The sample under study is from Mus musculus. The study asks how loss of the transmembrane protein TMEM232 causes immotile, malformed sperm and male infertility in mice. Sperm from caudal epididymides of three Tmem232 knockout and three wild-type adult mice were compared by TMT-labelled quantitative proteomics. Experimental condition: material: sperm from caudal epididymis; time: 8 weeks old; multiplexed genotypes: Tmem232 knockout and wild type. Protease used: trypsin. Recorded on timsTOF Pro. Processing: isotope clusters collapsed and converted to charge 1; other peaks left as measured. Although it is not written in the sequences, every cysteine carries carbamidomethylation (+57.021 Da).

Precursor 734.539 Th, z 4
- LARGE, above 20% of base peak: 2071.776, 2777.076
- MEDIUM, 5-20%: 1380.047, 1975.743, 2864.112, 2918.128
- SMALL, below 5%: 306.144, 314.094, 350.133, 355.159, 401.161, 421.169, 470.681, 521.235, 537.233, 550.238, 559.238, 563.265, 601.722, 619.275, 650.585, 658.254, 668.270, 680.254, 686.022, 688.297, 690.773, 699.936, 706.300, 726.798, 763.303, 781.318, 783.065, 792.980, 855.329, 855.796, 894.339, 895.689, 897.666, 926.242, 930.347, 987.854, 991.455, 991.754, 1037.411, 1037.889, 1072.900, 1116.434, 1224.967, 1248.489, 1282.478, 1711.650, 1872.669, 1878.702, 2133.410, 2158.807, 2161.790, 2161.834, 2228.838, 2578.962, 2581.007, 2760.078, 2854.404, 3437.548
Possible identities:
#1 ASPTSDFASPTYDLISSGCCQDETCK plus a calcium ion in place of two protons (+37.947 Da), site not determined (weak)
Fragment matches: [(2777.076, "y24"), (2071.776, "y17"), (1380.047, "y24-H2O++"), (2864.112, "y25"), (706.300, "b7"), (2760.078, "y24-NH3"), (2578.962, "y22"), (619.275, "int. PTSDFA"), (2158.807, "y18"), (559.238, "b6"), (350.133, "int. SDF"), (688.297, "b7-H2O"), (421.169, "int. SDFA"), (855.796, "y14++"), (537.233, "y4"), (763.303, "y6-NH3"), (306.144, "int. FAS"), (470.681, "y7++"), (987.854, "y16++")]